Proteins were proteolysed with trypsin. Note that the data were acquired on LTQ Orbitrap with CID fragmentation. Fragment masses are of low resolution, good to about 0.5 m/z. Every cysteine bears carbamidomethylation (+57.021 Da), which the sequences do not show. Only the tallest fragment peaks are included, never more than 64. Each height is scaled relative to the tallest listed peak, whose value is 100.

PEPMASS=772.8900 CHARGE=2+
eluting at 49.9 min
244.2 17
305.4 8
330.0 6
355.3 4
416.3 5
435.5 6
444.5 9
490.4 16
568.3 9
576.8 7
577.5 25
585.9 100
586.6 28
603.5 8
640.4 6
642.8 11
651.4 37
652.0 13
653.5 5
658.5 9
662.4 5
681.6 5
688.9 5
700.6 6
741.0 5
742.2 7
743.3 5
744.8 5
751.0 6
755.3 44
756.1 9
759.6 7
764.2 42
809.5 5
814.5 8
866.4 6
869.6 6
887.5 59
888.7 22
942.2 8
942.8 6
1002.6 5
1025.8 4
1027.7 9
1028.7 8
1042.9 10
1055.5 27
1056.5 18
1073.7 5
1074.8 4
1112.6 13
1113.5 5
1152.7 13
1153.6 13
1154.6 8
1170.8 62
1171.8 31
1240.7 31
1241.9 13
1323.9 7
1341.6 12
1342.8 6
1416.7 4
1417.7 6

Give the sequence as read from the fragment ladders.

With a charge of 2+, the precursor at m/z 772.8900 amounts to 1543.765 Da as a neutral molecule.

y series (read from the C-terminus; start 19.018, water plus a proton):
y 305.4: +286.4 = an unassigned stretch
y 490.4: +185.0 = perhaps A + N, or G + K/Q (order unknown)
y 603.5: +113.1 = L/I
y 887.5: +284.0 = perhaps F + H, or H + M(+15.99), or K/Q + R (order unknown)
y 1002.6: +115.1 = D
y 1073.7: +71.1 = A
y 1170.8: +97.1 = P
MH+ exceeds the last y ion by 374.0, corresponding to an unassigned stretch

Beginning at a proton (1.007), read the b ions from the N-terminus:
b2 244.2: +243.2 = perhaps D + K/Q, or E + N, or G + W, or R + S (order unknown)
b 658.5: +414.3 = an unassigned stretch
b 814.5: +156.0 = R
b 1055.5: +241.0 = perhaps K/Q + L/I (order unknown)
b 1112.6: +57.1 = G
b 1240.7: +128.1 = K/Q
b 1341.6: +100.9 = T
End of the b ladder to MH+ - H2O: 185.2 = perhaps A + N, or G + K/Q (order unknown)

Joining the ladders at b 244.2 and y 1170.8: 130.8 = M
Joining the ladders at b 814.5 and y 603.5: 127.8 = K/Q

Sequence with mass gaps: [gap 243.2]MPADR(K/Q)LG(K/Q)T[gap 185.2]. Read L as L or I.

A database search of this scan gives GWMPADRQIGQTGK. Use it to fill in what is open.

Gap 243.2 -> GW (243.101)
Gap 185.2 -> GK (185.116)
Total: 1543.757 Da calculated, 1543.765 Da from the precursor.

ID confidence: very strong, 99%
Assigned peaks:
244.2 → b2
305.4 → y3
416.3 → y4-NH3
444.5 → y8++
490.4 → y5
585.9 → y11++
603.5 → y6
640.4 → b6-H2O
651.4 → y12++
658.5 → b6
764.2 → prec-H2O++
814.5 → b7
869.6 → y8-H2O
887.5 → y8
888.7 → y8 13C
1002.6 → y9
1055.5 → b9
1056.5 → b9 13C
1073.7 → y10
1112.6 → b10
1113.5 → b10 13C
1152.7 → y11-H2O
1153.6 → y11-NH3
1154.6 → y11-NH3 13C
1170.8 → y11
1171.8 → y11 13C
1240.7 → b11
1241.9 → b11 13C
1341.6 → b12